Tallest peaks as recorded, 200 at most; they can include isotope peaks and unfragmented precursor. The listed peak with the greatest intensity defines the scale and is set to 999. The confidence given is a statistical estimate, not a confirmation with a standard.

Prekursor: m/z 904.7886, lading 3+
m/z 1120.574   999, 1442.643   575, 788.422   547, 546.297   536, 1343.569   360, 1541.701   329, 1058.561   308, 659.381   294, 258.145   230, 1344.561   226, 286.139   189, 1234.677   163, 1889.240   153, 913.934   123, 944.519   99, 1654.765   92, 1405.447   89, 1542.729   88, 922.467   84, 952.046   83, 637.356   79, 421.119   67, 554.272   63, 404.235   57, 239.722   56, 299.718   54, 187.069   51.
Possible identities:
1) D[Carbamidomethyl]LEEIEAHAYDVVLNGVELGGGSIR	15%
2) [Carbamidomethyl]-DLEEIEAHAYDVVLNGVELGGGSIR	10%
3) [Carbamidomethyl]-DIEEIEAHAYDVVLNGVELGGGSIR	10%
Explained peaks, taking the likeliest candidate: 258.145 = a2, 286.139 = b2, 546.297 = y6, 659.381 = y7, 788.422 = y8, 944.519 = y10, 1058.561 = y11, 1343.569 = b11, 1442.643 = b12, 1541.701 = b13

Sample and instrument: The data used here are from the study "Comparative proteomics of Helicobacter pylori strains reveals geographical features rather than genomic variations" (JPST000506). Recorded for this sample: organism: Helicobacter pylori. Proteolysis was carried out with trypsin.